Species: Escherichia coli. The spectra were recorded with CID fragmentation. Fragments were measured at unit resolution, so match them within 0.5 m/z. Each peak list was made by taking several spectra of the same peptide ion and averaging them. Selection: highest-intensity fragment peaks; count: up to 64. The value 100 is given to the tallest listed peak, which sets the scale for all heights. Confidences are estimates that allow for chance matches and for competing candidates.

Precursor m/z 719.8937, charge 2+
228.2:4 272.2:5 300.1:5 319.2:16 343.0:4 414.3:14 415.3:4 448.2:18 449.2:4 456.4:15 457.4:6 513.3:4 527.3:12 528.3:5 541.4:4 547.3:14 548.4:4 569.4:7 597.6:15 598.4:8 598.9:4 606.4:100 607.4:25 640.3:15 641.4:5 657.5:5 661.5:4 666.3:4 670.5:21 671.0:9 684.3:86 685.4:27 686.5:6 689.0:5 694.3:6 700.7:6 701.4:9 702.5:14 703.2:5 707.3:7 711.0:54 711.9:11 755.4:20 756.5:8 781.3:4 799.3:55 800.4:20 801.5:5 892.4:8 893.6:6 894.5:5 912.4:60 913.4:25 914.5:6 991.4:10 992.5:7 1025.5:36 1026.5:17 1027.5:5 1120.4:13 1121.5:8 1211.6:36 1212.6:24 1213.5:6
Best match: VKWILDHVEGSR - confident
PTMs: none
Monoisotopic mass: 1437.7728 Da
Explained intensity: 76%
Bonds covered: 9 of 11
Protein match: Glycerol kinase (glpK, P0A6F3)
Taxon: Escherichia coli
Fragment matches:
228.2 4 b2
272.2 5 ?
300.1 5 ?
319.2 16 y3
343.0 4 ?
414.3 14 b3
415.3 4 b3 isotope
448.2 18 y4
449.2 4 y4 isotope
456.4 15 ?
457.4 6 ?
513.3 4 y9^2
527.3 12 b4
528.3 5 b4 isotope
541.4 4 ?
547.3 14 y5
548.4 4 y5 isotope
569.4 7 ?
597.6 15 ?
598.4 8 ?
598.9 4 ?
606.4 100 y10^2
607.4 25 ?
640.3 15 b5
641.4 5 b5 isotope
657.5 5 ?
661.5 4 ?
666.3 4 y6-H2O
670.5 21 y11^2
671.0 9 ?
684.3 86 y6
685.4 27 y6 isotope
686.5 6 ?
689.0 5 ?
694.3 6 ?
700.7 6 ?
701.4 9 ?
702.5 14 ?
703.2 5 ?
707.3 7 ?
711.0 54 precursor-H2O^2
711.9 11 ?
755.4 20 b6
756.5 8 b6 isotope
781.3 4 y7-H2O
799.3 55 y7
800.4 20 y7 isotope
801.5 5 ?
892.4 8 b7
893.6 6 b7 isotope
894.5 5 ?
912.4 60 y8
913.4 25 y8 isotope
914.5 6 ?
991.4 10 b8
992.5 7 b8 isotope
1025.5 36 y9
1026.5 17 y9 isotope
1027.5 5 ?
1120.4 13 ?
1121.5 8 ?
1211.6 36 y10
1212.6 24 y10 isotope
1213.5 6 ?